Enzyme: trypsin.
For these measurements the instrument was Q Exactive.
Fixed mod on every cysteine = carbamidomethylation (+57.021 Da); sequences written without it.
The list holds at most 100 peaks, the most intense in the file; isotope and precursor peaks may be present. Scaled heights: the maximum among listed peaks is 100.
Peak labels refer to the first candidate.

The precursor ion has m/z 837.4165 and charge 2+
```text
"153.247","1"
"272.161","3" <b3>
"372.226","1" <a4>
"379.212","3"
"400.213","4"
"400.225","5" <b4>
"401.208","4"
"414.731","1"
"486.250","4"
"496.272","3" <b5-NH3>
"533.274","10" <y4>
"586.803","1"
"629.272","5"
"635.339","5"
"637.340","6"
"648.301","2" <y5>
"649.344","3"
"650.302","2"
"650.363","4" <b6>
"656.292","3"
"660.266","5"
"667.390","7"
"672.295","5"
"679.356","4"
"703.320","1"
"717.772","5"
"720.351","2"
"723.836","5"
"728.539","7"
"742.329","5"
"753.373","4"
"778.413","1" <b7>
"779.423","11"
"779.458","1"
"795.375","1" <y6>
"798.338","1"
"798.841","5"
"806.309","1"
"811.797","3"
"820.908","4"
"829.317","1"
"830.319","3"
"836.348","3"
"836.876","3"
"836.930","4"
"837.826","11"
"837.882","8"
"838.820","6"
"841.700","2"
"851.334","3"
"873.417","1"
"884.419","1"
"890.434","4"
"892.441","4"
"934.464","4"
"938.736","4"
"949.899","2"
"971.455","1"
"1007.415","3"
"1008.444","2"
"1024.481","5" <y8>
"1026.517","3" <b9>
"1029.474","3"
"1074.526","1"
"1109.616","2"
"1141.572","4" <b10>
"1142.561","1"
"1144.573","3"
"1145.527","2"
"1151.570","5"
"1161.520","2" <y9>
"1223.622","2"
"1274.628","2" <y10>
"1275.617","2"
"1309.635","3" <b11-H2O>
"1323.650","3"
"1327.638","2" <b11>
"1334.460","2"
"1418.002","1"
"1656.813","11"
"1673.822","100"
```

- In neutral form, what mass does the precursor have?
  Neutral mass = 2 × (m/z − 1.00728) = 1672.818 Da.

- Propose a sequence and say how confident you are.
  AVTQLHQTFDWAEK, confident

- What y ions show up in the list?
  y4, y5, y6, y8, y9 and y10.

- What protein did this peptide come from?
  AAA+ ATPase domain-containing protein (CHLRE_03g144967v5, A0A2K3DV76), residues 394 to 407.